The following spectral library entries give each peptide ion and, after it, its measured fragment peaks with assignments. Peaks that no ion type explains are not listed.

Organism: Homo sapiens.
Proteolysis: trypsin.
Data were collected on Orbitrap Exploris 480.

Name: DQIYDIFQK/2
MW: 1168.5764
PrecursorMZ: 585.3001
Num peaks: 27
120.081 7 immonium F
129.103 8 y1-H2O
130.086 3 y1-NH3
136.076 7 immonium Y
147.113 9 y1
216.099 7 a2
226.082 8 b2-H2O
227.066 18 b2-NH3
244.093 100 b2
257.162 4 y2-H2O
258.146 7 y2-NH3
275.172 9 y2
276.136 4 FQ internal
279.098 3 YD internal
340.151 3 b3-NH3
357.178 11 b3
392.183 11 IYD internal
422.240 18 y3
503.214 2 b4-NH3
518.777 3 y8-H2O++
535.325 13 y4
539.252 4 YDIF internal
650.353 23 y5
796.396 2 y6-NH3
813.415 76 y6
926.500 52 y7
1037.529 3 y8-NH3
Match probability: 99%

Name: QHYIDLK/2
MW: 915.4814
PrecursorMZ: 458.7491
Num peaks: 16
110.071 11 immonium H
129.103 53 y1-H2O
130.087 19 y1-NH3
147.113 54 y1
242.185 12 y2-H2O
248.116 19 b2-H2O
249.099 46 b2-NH3
260.198 100 y2
375.225 12 y3
412.163 22 b3-NH3
449.743 59 precursor-H2O++
450.239 79 precursor-NH3++
488.309 10 y4
639.289 53 b5-H2O
640.278 61 b5-NH3
651.373 38 y5
Match probability: 99%